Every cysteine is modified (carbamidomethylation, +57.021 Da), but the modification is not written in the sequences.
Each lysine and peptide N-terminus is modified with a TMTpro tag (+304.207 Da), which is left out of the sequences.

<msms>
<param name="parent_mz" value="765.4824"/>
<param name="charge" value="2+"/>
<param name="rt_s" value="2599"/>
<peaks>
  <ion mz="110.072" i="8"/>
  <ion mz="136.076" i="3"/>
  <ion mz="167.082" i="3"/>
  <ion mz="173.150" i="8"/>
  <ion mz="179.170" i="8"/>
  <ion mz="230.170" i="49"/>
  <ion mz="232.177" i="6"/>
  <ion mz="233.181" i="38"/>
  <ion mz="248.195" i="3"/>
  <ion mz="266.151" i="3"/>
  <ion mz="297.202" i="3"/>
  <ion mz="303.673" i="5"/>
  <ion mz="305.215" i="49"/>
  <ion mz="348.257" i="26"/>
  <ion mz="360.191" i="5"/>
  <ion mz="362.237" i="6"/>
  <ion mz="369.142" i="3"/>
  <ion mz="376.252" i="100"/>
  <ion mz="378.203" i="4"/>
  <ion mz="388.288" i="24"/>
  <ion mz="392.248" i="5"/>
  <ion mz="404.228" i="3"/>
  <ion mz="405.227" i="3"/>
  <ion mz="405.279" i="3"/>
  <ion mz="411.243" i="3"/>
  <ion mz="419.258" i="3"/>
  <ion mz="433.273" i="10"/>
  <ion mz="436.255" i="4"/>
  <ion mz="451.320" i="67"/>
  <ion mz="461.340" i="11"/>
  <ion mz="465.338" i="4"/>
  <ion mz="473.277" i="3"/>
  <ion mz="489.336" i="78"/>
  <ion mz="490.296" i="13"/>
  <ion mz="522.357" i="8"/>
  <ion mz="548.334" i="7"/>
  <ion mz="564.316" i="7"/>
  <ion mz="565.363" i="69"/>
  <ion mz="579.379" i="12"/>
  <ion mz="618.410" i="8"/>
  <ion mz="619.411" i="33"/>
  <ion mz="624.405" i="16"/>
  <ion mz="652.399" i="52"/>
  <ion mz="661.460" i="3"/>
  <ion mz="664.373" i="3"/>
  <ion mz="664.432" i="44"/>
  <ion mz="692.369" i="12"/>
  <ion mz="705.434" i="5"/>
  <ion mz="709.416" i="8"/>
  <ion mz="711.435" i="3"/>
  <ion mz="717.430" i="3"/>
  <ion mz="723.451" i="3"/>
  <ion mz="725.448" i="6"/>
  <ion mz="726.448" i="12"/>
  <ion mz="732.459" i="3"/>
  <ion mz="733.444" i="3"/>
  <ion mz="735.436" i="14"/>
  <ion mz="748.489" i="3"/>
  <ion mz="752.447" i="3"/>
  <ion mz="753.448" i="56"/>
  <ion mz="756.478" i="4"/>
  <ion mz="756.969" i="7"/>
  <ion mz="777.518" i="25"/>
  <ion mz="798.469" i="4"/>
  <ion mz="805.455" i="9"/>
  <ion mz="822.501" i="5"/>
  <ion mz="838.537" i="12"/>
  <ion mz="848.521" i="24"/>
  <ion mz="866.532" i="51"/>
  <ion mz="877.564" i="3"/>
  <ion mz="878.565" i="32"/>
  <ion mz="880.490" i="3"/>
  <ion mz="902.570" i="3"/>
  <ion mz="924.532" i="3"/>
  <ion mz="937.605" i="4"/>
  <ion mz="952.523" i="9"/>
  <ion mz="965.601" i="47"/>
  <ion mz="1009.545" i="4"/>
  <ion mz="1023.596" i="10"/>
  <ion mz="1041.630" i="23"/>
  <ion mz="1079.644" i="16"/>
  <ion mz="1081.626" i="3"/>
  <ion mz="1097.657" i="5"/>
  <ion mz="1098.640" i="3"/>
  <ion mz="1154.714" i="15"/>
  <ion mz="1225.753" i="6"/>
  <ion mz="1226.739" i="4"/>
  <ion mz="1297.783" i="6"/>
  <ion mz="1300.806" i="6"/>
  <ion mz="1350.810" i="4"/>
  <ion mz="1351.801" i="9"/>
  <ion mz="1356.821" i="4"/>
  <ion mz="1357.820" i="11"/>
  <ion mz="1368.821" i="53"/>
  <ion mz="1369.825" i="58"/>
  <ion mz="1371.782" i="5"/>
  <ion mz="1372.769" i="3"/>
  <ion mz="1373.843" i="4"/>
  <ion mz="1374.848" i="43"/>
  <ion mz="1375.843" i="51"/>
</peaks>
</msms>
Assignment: ALYTLVNK (confident)
Formula: C59[13C]14H122N12[15N]4O18; Theoretical neutral mass: 1528.9474 Da; Precursor error: +1.9 ppm; Intensity explained: 56%; Backbone bonds with an ion: 7 of 7; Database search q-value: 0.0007; Protein match: Small ribosomal subunit protein mS27 (MRPS27, Q92552); Protein positions: 125-132; Measured neutral mass: 1528.950 Da
Fragment ions:
376.252 b1
489.336 b2
565.363 y2
451.320 y1
753.448 b4
652.399 b3
866.532 b5
305.215 cleaved tag
965.601 b6
664.432 y3
878.565 y5
348.257 a1
777.518 y4
848.521 b5-H2O
1041.630 y6
1079.644 b7
624.405 a3
1154.714 y7
735.436 b4-H2O
838.537 a5
461.340 a2
756.969 precursor-NH3 2+
548.334 y2-NH3
725.448 a4
360.191 int(LYT-H2O)
378.203 int(LYT)
937.605 a6
756.478 precursor-H2O 2+
136.076 immonium Y

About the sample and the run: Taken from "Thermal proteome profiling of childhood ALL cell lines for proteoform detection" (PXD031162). Sample from Homo sapiens. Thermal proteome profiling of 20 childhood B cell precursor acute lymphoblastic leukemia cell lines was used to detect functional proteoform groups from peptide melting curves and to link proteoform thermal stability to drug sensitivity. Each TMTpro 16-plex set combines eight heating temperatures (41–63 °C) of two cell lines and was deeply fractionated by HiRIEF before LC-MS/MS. Cells heated 3 min at 8 temperatures (41–63 °C), freeze-thaw lysis, soluble fraction digested with Lys-C/trypsin, TMTpro 16-plex labeled (two cell lines per set), HiRIEF fractionation (pI 3-10), nanoLC C18 on Q Exactive HF, DDA top5 HCD. Sample details: material: cells; health: childhood B cell precursor acute lymphoblastic leukemia; extract: soluble protein after heat treatment; fraction: 56. The digest was prepared with trypsin. The fragmentation method was HCD, and the measurements were made on Q Exactive HF.